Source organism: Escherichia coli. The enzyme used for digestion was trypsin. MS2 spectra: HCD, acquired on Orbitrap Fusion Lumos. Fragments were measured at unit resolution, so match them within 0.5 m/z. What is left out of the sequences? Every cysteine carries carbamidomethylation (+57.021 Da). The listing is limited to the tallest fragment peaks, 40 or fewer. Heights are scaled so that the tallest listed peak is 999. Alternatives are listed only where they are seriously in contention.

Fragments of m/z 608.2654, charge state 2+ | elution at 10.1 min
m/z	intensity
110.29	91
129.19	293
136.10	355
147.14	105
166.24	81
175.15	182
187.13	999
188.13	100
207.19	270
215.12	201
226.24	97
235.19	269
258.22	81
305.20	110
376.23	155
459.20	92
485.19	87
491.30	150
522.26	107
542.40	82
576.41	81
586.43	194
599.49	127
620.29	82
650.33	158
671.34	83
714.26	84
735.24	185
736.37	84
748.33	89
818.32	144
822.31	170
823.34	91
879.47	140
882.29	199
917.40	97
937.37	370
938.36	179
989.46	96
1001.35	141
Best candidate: YAVM[Oxidation]DDEASAK
Reliability: 99%
Other candidates: -
Modified residues: oxidation on M4; Molecular formula: C50H78N12O21S; Monoisotopic mass: 1214.5125 Da; Intensity explained: 34%; Bond coverage: 7 of 10; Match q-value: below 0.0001; Source protein: 1-deoxy-D-xylulose 5-phosphate reductoisomerase (dxr, Q8X8Y1); Species: Escherichia coli; Precursor neutral mass: 1214.516 Da; Order not shown by the fragments: Y1-A2, D6-E7, S9-A10
Explained peaks:
| m/z | ion |
|---|---|
| 147.14 | y1 |
| 305.20 | y3 |
| 376.23 | y4 |
| 620.29 | y6 |
| 735.24 | y7 |
| 882.29 | y8 |
| 491.30 | y9^2+ |
| 235.19 | b2 |
| 129.19 | y1-18 |
| 822.31 | b7-18 |
| 207.19 | a2 |
| 599.49 | p-18^2+ |
| 736.37 | y7 13C |
| 823.34 | b7-18 13C |